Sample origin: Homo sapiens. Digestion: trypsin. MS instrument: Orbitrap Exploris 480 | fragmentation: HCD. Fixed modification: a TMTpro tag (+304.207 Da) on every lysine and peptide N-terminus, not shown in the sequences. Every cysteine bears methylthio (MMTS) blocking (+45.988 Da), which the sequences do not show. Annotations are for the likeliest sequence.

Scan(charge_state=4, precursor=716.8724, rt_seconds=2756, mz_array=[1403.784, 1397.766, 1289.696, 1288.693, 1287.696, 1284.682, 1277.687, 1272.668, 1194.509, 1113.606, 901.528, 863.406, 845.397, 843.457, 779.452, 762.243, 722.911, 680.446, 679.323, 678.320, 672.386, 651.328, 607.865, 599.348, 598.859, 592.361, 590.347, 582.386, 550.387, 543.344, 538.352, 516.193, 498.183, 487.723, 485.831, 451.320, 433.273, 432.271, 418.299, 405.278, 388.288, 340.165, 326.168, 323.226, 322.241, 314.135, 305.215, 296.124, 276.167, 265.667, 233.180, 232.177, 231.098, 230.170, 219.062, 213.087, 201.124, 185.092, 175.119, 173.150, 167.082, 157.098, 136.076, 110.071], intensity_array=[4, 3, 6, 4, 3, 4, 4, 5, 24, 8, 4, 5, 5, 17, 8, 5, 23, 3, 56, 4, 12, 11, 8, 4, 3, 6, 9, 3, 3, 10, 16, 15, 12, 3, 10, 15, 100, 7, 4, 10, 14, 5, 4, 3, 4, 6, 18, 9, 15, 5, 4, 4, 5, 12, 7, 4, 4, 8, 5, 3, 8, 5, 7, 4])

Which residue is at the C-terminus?
Residue: lysine (K).

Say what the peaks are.
ion	m/z
y1	451.320
y2	538.352
y3++	485.831
y4++	543.344
y5++	607.865
y6++	672.386
y7++	722.911
y8++	779.452
b1	433.273
b3	679.323
b5	863.406
b8	1194.509
y5-H2O++	598.859
y5-NH3++	599.348
b5-H2O	845.397
a1	405.278
a3	651.328
int. PS-CO	157.098
int. PS-H2O	167.082
int. PS	185.092
int. TE-H2O	213.087
int. TE	231.098
int. PSE-H2O	296.124
int. PSE	314.135
int. PSESD	516.193
whole tag	305.215

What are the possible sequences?
QPCPSESDIITEEDKSK (99%)

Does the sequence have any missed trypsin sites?
Number missed: 1, directly after K15.